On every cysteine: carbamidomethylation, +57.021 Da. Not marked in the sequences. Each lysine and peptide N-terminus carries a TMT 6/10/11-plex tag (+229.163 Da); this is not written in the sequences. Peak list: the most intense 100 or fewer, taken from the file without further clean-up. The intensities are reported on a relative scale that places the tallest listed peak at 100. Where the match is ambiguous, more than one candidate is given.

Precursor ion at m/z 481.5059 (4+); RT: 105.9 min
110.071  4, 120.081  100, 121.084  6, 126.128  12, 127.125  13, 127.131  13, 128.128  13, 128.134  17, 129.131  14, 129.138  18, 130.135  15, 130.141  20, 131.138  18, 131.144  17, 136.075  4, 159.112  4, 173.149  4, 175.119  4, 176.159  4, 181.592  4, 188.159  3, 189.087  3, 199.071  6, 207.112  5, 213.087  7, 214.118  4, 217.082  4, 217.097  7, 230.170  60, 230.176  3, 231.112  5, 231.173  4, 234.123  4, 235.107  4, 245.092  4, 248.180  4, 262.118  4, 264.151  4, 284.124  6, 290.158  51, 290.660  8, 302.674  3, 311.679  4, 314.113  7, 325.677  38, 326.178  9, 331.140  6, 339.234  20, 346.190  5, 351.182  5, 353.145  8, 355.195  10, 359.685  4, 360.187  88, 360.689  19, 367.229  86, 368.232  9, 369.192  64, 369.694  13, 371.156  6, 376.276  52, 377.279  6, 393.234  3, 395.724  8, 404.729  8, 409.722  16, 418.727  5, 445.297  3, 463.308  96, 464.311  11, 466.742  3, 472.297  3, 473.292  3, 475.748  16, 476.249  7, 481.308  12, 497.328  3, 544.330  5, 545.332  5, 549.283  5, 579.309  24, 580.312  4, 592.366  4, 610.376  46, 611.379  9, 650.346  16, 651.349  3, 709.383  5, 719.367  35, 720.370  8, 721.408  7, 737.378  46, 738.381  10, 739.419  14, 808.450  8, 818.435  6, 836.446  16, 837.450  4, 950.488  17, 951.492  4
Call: HPDASVNFSEFSK
Reliability: 0.99
Modifications: only the fixed ones | Elemental formula: C81[13C]8H133N19[15N]2O26 | Error: +0.3 ppm | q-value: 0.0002 | Observed mass: 1921.994 Da
Annotated peaks: 376.276 -> y1 | 463.308 -> y2 | 610.376 -> y3 | 739.419 -> y4 | 367.229 -> b1 | 579.309 -> b3 | 290.158 -> b3²⁺ | 650.346 -> b4 | 325.677 -> b4²⁺ | 737.378 -> b5 | 369.192 -> b5²⁺ | 836.446 -> b6 | 418.727 -> b6²⁺ | 950.488 -> b7 | 475.748 -> b7²⁺ | 549.283 -> b8²⁺ | 445.297 -> y2-H2O | 592.366 -> y3-H2O | 721.408 -> y4-H2O | 719.367 -> b5-H2O | 360.187 -> b5-H2O²⁺ | 818.435 -> b6-H2O | 409.722 -> b6-H2O²⁺ | 466.742 -> b7-H2O²⁺ | 339.234 -> a1 | 709.383 -> a5 | 808.450 -> a6 | 189.087 -> internal-SE-CO | 199.071 -> internal-SE-H2O | 207.112 -> internal-FS-CO | 213.087 -> internal-PD | 214.118 -> internal-VN | 217.082 -> internal-SE | 217.097 -> internal-FS-H2O | 234.123 -> internal-NF-CO | 235.107 -> internal-FS | 262.118 -> internal-NF | 284.124 -> internal-PDA | 371.156 -> internal-PDAS | 110.071 -> imm H | 120.081 -> imm F | 230.170 -> tag ion | 126.128 -> reporter | 127.125 -> reporter | 127.131 -> reporter | 128.128 -> reporter | 128.134 -> reporter | 129.131 -> reporter | 129.138 -> reporter | 130.135 -> reporter | 130.141 -> reporter | 131.138 -> reporter | 131.144 -> reporter | 121.084 -> imm F M+1 | 231.173 -> tag ion M+1 | 290.660 -> b3²⁺ M+1 | 326.178 -> b4²⁺ M+1 | 360.689 -> b5-H2O²⁺ M+1 | 368.232 -> b1 M+1 | 369.694 -> b5²⁺ M+1 | 377.279 -> y1 M+1 | 464.311 -> y2 M+1 | 476.249 -> b7²⁺ M+1 | 580.312 -> b3 M+1 | 611.379 -> y3 M+1 | 651.349 -> b4 M+1 | 720.370 -> b5-H2O M+1 | 738.381 -> b5 M+1 | 837.450 -> b6 M+1 | 951.492 -> b7 M+1

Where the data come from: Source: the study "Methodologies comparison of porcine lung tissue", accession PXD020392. The sample comes from Sus scrofa domesticus. Recorded for this sample: material: lung tissue; tmt mix: control and hydrogen sulfide inhalation lung samples; fraction: fraction 4. Digestion enzyme: trypsin. The fragmentation method was HCD, and the measurements were made on Orbitrap Fusion Lumos.